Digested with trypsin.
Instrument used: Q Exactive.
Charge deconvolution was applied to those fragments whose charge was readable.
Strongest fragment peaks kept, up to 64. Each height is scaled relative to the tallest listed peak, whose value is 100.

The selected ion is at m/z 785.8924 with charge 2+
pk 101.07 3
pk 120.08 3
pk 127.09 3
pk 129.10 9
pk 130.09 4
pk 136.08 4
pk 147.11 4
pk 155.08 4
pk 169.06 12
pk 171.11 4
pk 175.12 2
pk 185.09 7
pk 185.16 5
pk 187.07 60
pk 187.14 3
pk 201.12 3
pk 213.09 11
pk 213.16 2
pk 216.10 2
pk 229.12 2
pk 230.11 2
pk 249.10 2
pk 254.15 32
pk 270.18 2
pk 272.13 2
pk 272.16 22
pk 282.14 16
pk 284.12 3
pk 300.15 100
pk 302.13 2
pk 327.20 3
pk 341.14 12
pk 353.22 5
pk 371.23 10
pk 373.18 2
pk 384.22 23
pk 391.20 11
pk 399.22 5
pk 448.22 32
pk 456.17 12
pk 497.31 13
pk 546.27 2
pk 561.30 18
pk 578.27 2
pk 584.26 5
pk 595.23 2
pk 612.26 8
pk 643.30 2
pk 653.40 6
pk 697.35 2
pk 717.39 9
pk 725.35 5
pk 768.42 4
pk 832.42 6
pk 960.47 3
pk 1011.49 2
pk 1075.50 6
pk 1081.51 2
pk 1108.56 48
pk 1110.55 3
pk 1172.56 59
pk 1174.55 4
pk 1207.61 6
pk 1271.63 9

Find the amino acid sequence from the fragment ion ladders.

Since the precursor at m/z 785.8924 has charge 2+, its neutral mass is 1569.770 Da.

Start at 19.018 (water plus a proton) and follow the y series from the C-terminus:
y1 147.11: +128.09 = K
y3 391.20: +244.09 = a gap (could be M(+15.99) + P, in either order)
y4 448.22: +57.02 = G
y5 561.30: +113.08 = L/I
y 717.39: +156.09 = a gap (could be R, or G + V, in either order)
y 832.42: +115.03 = D
y 960.47: +128.05 = Q
y 1075.50: +115.03 = D
y 1172.56: +97.06 = P
y 1271.63: +99.07 = V
From the last y ion to the whole peptide (MH+): 299.15 = a gap (could be L/I + W, in either order)

Stepping through the b ions from the N-terminus, beginning from a proton (1.007):
b 187.07: +186.06 = a gap (could be W, or A + D, or E + G, in either order)
b 300.15: +113.08 = L/I
b 399.22: +99.07 = V

Putting the steps together: [gap 186.06]LVPDQD[gap 156.09]LG[gap 244.09]K. This is not a full sequence. Any L could be I.

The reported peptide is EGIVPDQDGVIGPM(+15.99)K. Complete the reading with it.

The gap of 186.06 is EG, calculated 186.064.
The gap of 156.09 is GV, calculated 156.090.
The gap of 244.09 is PM(+15.99), calculated 244.088.
Calculated mass 1569.771 Da; observed 1569.770 Da.

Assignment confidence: 0.99
What each peak is:
m/z 300.15: b3+
m/z 187.07: b2+
m/z 1172.56: y11+
m/z 1108.56: y11-CH4SO+
m/z 448.22: y4+
m/z 384.22: y4-CH4SO+
m/z 272.16: a3+
m/z 561.30: y5+
m/z 282.14: b3-H2O+
m/z 497.31: y5-CH4SO+
m/z 341.14: int. PDQ
m/z 456.17: int. PDQD
m/z 169.06: b2-H2O+
m/z 391.20: y3+
m/z 213.09: int. PD
m/z 371.23: a4+
m/z 1271.63: y12+
m/z 717.39: y7+
m/z 129.10: y1-H2O+
m/z 612.26: int. PDQDGV
m/z 185.09: int. PD-CO
m/z 653.40: y7-CH4SO+
m/z 1075.50: y10+
m/z 832.42: y8+
m/z 185.16: int. IV-CO
m/z 399.22: b4+
m/z 171.11: int. GI
m/z 147.11: y1+
m/z 768.42: y8-CH4SO+
m/z 155.08: int. GP
m/z 130.09: y1-NH3+
m/z 960.47: y9+
m/z 327.20: y3-CH4SO+
m/z 127.09: int. GP-CO
m/z 101.07: imm. Q
m/z 270.18: int. GIV
m/z 578.27: y11-NH3++
m/z 213.16: int. IV